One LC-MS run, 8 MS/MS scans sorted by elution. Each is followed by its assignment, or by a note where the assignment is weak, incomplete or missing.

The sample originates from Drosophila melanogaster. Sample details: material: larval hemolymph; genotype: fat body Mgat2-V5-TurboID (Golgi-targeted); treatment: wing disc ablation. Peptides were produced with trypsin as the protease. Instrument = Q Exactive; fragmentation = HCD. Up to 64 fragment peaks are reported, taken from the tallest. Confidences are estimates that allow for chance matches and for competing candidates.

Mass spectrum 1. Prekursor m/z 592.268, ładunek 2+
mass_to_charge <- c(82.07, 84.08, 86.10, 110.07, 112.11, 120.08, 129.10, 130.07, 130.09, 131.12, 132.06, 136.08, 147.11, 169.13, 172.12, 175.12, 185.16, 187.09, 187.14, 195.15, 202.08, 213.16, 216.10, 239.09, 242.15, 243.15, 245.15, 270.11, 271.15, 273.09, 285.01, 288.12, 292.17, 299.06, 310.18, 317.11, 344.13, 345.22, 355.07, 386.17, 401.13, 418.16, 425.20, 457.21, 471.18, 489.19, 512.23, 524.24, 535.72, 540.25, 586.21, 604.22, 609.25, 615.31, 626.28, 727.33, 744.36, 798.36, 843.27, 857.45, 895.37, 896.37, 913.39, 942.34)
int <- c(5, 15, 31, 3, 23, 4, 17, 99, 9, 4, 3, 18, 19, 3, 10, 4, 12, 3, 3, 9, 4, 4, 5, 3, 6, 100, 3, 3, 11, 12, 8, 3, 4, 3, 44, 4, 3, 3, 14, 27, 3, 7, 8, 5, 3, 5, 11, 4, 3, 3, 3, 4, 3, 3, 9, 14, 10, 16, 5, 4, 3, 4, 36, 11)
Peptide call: [Delta:H(2)C(2)]-LMDATNSDYK (more likely than not)
Observed mass: 1182.521 Da
Fragment annotation: K-NH3 immonium 84.08; L/I immonium 86.10; a1 112.11; y1-H2O 129.10; y1-NH3 130.09; Y immonium 136.08; y1 147.11; internal-NS 202.08; internal-TN 216.10; a2 243.15; internal-DAT-H2O 270.11; b2 271.15; internal-DAT 288.12; y2-H2O 292.17; y2 310.18; internal-NSD 317.11; b3 386.17; internal-TNSD 418.16; y3 425.20; b4 457.21; y4 512.23; b5-H2O 540.25; y5-NH3 609.25; y5 626.28; y6 727.33; y7 798.36; y8-H2O 895.37; y8-NH3 896.37; y8 913.39

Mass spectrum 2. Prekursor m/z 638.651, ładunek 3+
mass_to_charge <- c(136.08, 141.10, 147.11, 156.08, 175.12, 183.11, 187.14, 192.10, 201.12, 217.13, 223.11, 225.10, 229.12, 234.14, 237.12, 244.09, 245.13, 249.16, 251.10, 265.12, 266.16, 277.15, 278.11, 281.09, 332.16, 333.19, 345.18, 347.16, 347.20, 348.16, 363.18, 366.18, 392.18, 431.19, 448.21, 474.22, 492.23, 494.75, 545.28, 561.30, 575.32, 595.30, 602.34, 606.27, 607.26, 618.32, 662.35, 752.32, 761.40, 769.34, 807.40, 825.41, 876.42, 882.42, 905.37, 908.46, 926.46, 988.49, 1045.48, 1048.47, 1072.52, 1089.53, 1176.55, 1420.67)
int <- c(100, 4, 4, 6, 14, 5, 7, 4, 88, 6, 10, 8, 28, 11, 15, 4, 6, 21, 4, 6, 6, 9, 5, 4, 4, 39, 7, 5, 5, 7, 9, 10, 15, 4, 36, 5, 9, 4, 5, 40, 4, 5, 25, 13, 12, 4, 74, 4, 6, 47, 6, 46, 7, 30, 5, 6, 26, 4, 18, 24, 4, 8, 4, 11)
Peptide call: LN[Deamidated]HKPFSYTYTIDSAR (almost certain)
Modifications: deamidation on N2
Molecular formula: C87H128N22O27
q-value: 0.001
Observed mass: 1912.931 Da
Fragment annotation: Y immonium 136.08; y1 175.12; a2 201.12; internal-PF-CO 217.13; internal-SY-CO 223.11; b2 229.12; internal-YT-CO 237.12; internal-PF 245.13; internal-SY 251.10; internal-YT 265.12; internal-HK 266.16; internal-PFS 332.16; y3 333.19; b3-H2O 348.16; b3 366.18; y4-NH3 431.19; y4 448.21; b8²⁺ 494.75; b9²⁺ 545.28; y5 561.30; y6 662.35; y8 926.46; b8 988.49; b9-NH3 1072.52; b9 1089.53; y10 1176.55; y12 1420.67

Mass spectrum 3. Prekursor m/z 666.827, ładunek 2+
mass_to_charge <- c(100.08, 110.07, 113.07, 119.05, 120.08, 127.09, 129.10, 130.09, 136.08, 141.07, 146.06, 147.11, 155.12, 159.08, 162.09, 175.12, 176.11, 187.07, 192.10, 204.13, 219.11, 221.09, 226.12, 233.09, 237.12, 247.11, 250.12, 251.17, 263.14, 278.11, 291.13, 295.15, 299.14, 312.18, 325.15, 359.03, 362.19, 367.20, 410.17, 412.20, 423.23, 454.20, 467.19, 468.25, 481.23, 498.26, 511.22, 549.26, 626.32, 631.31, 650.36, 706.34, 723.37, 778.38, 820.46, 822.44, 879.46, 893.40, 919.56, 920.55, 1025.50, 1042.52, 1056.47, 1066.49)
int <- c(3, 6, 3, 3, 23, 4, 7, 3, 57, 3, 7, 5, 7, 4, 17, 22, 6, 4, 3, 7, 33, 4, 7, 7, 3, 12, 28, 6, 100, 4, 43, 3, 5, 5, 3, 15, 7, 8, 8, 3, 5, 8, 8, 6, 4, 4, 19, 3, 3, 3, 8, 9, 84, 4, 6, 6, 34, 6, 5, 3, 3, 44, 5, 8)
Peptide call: [Delta:H(2)C(2)]-TYYGVPQWHR (more likely than not)
Observed mass: 1331.639 Da
Fragment annotation: a1 100.08; H immonium 110.07; Y immonium 136.08; y1 175.12; internal-YG 221.09; internal-PQ 226.12; a2 263.14; b2 291.13; y2-NH3 295.15; y2 312.18; y5²⁺ 362.19; internal-PQW 412.20; b3 454.20; y3-NH3 481.23; y3 498.26; b4 511.22; internal-PQWH 549.26; y4 626.32; y5-NH3 706.34; y5 723.37; y6 822.44; y7 879.46; y8-NH3 1025.50; y8 1042.52

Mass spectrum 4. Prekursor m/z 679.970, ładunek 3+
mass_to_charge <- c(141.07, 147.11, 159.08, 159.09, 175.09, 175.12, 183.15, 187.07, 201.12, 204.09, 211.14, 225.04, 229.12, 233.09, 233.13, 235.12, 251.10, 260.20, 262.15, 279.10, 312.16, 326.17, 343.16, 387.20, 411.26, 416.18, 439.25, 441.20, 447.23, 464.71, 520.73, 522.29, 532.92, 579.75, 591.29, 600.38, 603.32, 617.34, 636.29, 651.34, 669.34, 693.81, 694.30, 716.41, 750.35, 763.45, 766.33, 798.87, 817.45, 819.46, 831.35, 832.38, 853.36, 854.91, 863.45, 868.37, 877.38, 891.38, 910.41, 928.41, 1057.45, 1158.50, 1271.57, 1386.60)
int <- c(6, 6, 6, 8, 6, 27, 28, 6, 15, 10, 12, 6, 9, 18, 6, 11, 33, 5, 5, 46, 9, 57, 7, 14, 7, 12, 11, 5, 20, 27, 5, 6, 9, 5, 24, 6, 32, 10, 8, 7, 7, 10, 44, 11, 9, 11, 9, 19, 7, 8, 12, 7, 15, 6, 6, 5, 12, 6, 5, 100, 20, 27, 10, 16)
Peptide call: YDYPLDLTEPHCGFPDR (highly likely)
Observed mass: 2036.888 Da
Fragment annotation: y1 175.12; internal-PL-CO 183.15; internal-LD-CO 201.12; internal-PL 211.14; internal-LD 229.12; internal-PH 235.12; a2 251.10; b2 279.10; internal-PLD 326.17; y3 387.20; y7²⁺ 416.18; internal-PLDL 439.25; y8²⁺ 464.71; y14³⁺ 532.92; y10²⁺ 579.75; y5 591.29; y11²⁺ 636.29; internal-PLDLTE 669.34; y12²⁺ 693.81; y6 694.30; y13²⁺ 750.35; y14²⁺ 798.87; y7 831.35; y8-H2O 910.41; y8 928.41; y9 1057.45; y10 1158.50; y11 1271.57; y12 1386.60

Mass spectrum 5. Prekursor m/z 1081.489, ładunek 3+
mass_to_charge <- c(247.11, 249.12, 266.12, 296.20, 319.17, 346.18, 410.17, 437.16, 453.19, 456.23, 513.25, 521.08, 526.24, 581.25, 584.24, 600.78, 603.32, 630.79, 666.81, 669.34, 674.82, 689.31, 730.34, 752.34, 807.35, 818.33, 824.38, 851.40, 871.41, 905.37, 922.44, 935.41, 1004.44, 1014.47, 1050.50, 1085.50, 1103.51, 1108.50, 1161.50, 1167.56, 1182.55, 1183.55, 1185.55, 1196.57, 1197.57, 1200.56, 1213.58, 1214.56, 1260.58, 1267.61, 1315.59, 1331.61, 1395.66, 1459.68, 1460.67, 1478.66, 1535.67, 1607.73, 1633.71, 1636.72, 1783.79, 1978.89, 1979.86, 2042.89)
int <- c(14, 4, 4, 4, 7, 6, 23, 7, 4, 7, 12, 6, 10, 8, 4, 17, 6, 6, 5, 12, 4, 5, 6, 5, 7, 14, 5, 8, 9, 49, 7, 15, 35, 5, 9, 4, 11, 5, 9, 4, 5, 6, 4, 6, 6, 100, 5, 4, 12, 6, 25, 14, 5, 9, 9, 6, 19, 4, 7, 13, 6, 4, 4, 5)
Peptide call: M[+15.9949]VYPYHQPEVAQFTGYDPVVSC[+45.9877]GVGHGSR (highly likely)
Observed mass: 3241.445 Da
Fragment annotation: b2 247.11; internal-FT 249.12; internal-HQ 266.12; internal-PVV 296.20; y3 319.17; b3-CH4SO 346.18; b3 410.17; internal-TGYD 437.16; y9²⁺ 453.19; y4 456.23; y5 513.25; internal-PYHQ 526.24; b9²⁺ 581.25; y12²⁺ 600.78; b10²⁺ 630.79; y7 669.34; b12²⁺ 730.34; internal-PYHQPE 752.34; b6 807.35; y8 818.33; b7-CH4SO 871.41; y9 905.37; b7 935.41; y10 1004.44; y11-H2O 1085.50; y11 1103.51; b9 1161.50; y12-H2O 1182.55; y12-NH3 1183.55; b10-CH4SO 1196.57; b10-CH4SO 13C 1197.57; y12 1200.56; b10 1260.58; b11-CH4SO 1267.61; y13 1315.59; b11 1331.61; b12 1459.68; b12 13C 1460.67; y14 1478.66; y15 1535.67; y16 1636.72; y17 1783.79; b17-CH4SO 1978.89; b17 2042.89

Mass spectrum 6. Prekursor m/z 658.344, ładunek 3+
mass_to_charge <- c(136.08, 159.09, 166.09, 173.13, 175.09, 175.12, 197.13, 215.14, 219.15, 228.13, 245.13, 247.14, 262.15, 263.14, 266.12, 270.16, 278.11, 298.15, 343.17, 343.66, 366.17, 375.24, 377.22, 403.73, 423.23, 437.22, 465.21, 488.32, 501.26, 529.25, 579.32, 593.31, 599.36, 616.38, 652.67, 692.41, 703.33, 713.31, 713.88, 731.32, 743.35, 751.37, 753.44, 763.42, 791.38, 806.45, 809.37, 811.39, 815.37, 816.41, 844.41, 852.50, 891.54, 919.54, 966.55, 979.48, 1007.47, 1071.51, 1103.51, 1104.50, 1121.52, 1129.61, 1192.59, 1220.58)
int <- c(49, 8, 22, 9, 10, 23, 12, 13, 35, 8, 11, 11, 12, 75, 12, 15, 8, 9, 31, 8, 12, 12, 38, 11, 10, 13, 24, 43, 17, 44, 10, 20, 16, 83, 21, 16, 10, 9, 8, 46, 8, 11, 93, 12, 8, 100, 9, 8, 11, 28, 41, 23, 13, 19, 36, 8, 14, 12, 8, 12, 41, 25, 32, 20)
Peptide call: RGEWW[Oxidation]LYNVHQLLSR (more likely than not)
Observed mass: 1972.010 Da
Fragment annotation: Y immonium 136.08; W immonium 159.09; y1 175.12; y2-NH3 245.13; y2 262.15; internal-HQ 266.12; internal-YN 278.11; b3 343.17; b5²⁺ 366.17; y3 375.24; y6²⁺ 377.22; y4 488.32; a4 501.26; b4 529.25; y5-NH3 599.36; y5 616.38; parent-NH3³⁺ 652.67; a5 703.33; b5-H2O 713.31; y11-H2O²⁺ 713.88; b5 731.32; b11²⁺ 743.35; y6 753.44; b12-NH3²⁺ 791.38; a6 816.41; b6 844.41; y7 852.50; y8 966.55; a7 979.48; b7 1007.47; b8-H2O 1103.51; b8-NH3 1104.50; b8 1121.52; y9 1129.61; a9 1192.59; b9 1220.58

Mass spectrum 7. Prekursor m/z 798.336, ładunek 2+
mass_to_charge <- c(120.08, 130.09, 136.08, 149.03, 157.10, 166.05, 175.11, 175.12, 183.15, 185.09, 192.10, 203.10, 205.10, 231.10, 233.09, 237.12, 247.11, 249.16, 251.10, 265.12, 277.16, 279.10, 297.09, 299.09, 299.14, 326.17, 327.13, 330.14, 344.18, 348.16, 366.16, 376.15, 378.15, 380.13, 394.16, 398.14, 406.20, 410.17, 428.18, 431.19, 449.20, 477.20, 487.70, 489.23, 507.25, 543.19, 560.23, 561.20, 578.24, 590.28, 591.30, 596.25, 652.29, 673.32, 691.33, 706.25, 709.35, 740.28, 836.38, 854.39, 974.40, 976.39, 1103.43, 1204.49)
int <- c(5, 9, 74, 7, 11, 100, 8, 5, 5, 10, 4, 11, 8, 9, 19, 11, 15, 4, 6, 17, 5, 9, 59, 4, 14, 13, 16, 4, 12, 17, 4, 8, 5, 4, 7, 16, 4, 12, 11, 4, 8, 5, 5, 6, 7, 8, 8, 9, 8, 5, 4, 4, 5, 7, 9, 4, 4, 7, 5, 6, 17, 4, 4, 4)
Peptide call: TTYTELYYYTMM[Oxidation] (almost certain)
Modifications: oxidation on M12
Molecular formula: C73H102N12O24S2
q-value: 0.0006
Observed mass: 1594.657 Da
Fragment annotation: Y immonium 136.08; y1 166.05; a2 175.11; b2-H2O 185.09; b2 203.10; internal-TE 231.10; y2-CH4SO 233.09; internal-TY-CO 237.12; internal-TY-H2O 247.11; internal-LY-CO 249.16; internal-TY 265.12; internal-LY 277.16; y2 297.09; internal-YY-CO 299.14; internal-TEL-H2O 326.17; internal-YY 327.13; internal-TEL 344.18; b3-H2O 348.16; b3 366.16; internal-YTE-H2O 376.15; y3-H2O 380.13; internal-YTE 394.16; y3 398.14; internal-ELY 406.20; internal-YYT-H2O 410.17; internal-YYT 428.18; b4-H2O 449.20; internal-YTEL 507.25; y4-H2O 543.19; y4 561.20; b5-H2O 578.24; b5 596.25; b6-H2O 691.33; y5-H2O 706.25; b7-H2O 854.39

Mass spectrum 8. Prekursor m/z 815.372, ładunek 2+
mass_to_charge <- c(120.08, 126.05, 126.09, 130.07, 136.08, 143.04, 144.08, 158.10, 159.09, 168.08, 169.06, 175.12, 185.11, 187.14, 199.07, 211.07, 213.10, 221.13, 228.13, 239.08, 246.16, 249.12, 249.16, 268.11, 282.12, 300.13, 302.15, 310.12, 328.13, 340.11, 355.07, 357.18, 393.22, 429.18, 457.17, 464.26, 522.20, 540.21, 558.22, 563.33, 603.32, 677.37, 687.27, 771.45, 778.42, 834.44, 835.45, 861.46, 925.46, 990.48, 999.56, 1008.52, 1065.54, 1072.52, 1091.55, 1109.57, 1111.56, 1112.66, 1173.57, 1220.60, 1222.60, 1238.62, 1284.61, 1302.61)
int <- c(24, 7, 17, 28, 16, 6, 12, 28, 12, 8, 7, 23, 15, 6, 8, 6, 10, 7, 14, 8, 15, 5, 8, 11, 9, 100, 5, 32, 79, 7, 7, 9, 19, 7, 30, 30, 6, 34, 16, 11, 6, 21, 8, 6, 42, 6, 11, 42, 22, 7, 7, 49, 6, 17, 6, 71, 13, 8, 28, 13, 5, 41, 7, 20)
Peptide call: [Delta:H(2)C(2)]-DWETFM[Oxidation]TNVAFAR (more likely than not)
Observed mass: 1628.729 Da
Fragment annotation: F immonium 120.08; W immonium 159.09; y1 175.12; internal-TF-CO 221.13; y2 246.16; internal-TF 249.12; a2 300.13; b2-H2O 310.12; b2 328.13; y3 393.22; a3 429.18; b3 457.17; y4 464.26; b4-H2O 540.21; b4 558.22; y5 563.33; y6 677.37; b5-H2O 687.27; y7 778.42; y8-CH4SO 861.46; y8 925.46; y9-CH4SO 1008.52; y9 1072.52; y10-CH4SO 1109.57; y10 1173.57; y11-CH4SO 1238.62; y11-H2O 1284.61; y11 1302.61